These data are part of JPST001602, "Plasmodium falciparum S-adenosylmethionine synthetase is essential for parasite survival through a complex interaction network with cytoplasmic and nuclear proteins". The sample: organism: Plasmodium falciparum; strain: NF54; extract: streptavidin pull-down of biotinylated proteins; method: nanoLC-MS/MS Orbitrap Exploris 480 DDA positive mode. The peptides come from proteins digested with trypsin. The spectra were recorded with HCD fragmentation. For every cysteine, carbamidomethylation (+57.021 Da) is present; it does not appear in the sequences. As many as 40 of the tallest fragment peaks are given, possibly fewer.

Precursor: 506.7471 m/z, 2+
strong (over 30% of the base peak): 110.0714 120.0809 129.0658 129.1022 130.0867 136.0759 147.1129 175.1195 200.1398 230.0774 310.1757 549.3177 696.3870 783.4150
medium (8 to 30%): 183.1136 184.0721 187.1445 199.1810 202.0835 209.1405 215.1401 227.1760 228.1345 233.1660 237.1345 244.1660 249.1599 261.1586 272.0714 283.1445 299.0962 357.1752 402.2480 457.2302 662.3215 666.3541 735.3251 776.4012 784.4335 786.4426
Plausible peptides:
1. NDSFFINR: firm, 99%
Chemical formula: C45H65N13O14 | Precursor mass error: +2.2 ppm | Bonds covered: 5 of 7 | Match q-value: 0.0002 | Order taken from the database: N1-D2, I6-N7
What each peak is: 120.0809 = immonium F; 175.1195 = y1; 202.0835 = a2; 230.0774 = b2; 299.0962 = b3-H2O; 402.2480 = y3; 549.3177 = y4; 696.3870 = y5; 783.4150 = y6